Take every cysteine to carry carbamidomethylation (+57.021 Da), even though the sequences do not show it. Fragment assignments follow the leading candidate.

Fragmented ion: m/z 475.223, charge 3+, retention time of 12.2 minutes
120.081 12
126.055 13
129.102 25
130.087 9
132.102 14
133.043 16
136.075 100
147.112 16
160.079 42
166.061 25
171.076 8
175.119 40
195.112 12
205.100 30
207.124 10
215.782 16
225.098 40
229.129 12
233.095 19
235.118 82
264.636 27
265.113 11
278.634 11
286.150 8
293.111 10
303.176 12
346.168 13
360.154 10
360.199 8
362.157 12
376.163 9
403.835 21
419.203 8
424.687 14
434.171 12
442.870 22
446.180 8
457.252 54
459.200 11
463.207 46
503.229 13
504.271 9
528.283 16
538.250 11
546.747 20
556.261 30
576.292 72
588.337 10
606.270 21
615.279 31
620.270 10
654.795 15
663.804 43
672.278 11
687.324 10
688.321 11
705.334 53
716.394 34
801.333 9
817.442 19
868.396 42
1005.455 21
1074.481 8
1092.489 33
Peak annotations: 175.12 y1 +R, 303.18 y2 +Q, 463.21 y3 +C, 576.29 y4 +L, 705.33 y5 +E, 868.40 y6 +Y, 1005.46 y7 +H, 503.23 y7^2, 1092.49 y8 +S, 546.75 y8^2, 615.28 y9^2 +H, 663.80 y10^2 +P, 442.87 y10^3, 195.11 b2 +PP, 419.20 b4 +HS, 556.26 b5 +H, 278.63 b5^2, 424.69 b7^2 +YE, 286.15 y2-NH3, 446.18 y3-NH3, 687.32 y5-H2O, 1074.48 y8-H2O, 606.27 y9-H2O^2, 654.80 y10-H2O^2, 538.25 b5-H2O, 207.12 int PH-CO, 225.10 int HS, 235.12 int PH, 293.11 int YE, 362.16 int HSH, 133.04 immonium C(cam), 136.08 immonium Y
Candidate sequences:
1. PPHSHYELCQR	99%
Mods: only the fixed ones; Monoisotopic mass: 1422.6463 Da; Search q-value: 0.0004; Order taken from the database: none

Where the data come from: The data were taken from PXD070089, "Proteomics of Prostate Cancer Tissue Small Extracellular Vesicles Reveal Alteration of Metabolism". Material from Mus musculus was analysed. Conditions of this sample: material: prostate tissue small extracellular vesicles; extract: ultracentrifugation with iodixanol density cushion. Proteolytic enzyme: trypsin. Tandem mass spectra were obtained on Q Exactive HF by means of HCD fragmentation.